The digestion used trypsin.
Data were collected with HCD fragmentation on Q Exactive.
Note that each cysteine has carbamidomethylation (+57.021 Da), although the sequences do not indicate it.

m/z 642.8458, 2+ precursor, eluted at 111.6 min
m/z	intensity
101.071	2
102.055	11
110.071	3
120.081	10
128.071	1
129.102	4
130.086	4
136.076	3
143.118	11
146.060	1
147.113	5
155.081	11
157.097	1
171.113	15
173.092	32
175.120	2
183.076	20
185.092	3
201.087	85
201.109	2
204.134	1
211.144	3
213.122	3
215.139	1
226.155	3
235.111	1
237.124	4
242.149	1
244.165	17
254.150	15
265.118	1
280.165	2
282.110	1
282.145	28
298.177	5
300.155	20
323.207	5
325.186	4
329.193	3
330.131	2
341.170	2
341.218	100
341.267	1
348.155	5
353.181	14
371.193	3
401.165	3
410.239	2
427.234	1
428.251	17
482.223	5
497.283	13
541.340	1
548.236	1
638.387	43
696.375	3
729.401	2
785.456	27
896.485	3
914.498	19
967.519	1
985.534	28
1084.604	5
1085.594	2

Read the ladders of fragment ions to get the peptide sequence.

The precursor ion (m/z 642.8458, charge 2+) has a neutral mass of 1283.677 Da.

The y-ion series, read from the C-terminus, with a start of 19.018 (water plus a proton):
y1 147.113: +128.095 = K
y2 244.165: +97.052 = P
y3 341.218: +97.053 = P
y4 428.251: +87.033 = S
y5 541.340: +113.089 = L/I
y6 638.387: +97.047 = P
y7 785.456: +147.069 = F
y8 914.498: +129.042 = E
y9 985.534: +71.036 = A
y10 1084.604: +99.070 = V
Going from the last y ion to the whole peptide (MH+): 200.08 = tentatively A + E, order unknown

b fragments, read from the N-terminus, starting with one proton (1.007):
b2 201.087: +200.080 = tentatively A + E, order unknown
b3 300.155: +99.068 = V
b4 371.193: +71.038 = A

The steps fix <200.080>VAEFPLSPPK, where a mass stands for residues that they leave open. L is written for L/I.

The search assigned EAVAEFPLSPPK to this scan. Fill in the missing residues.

- EA: calculated 200.080, observed 200.080
Peptide mass: 1283.676 Da (calculated).

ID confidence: 99%
Peak assignments:
y3: 341.22
b2: 201.09
y6: 638.39
a2: 173.09
b3-18: 282.15
y9: 985.53
y7: 785.46
b2-18: 183.08
b3: 300.16
y8: 914.50
y4: 428.25
y2: 244.17
int. AV: 171.11
b4-18: 353.18
int. AV-28: 143.12
a1: 102.06
immonium F: 120.08
y3-18: 323.21
y1: 147.11
b5-18: 482.22
y10: 1084.60
int. PLS: 298.18
int. AEF: 348.16
y1-17: 130.09
y1-18: 129.10
b4: 371.19
y8-18: 896.49
y2-18: 226.16
int. PL: 211.14
int. SP: 185.09
y4-18: 410.24
int. PLS-18: 280.17
int. AVA: 242.15
y9-18: 967.52
y5: 541.34
int. SP-28: 157.10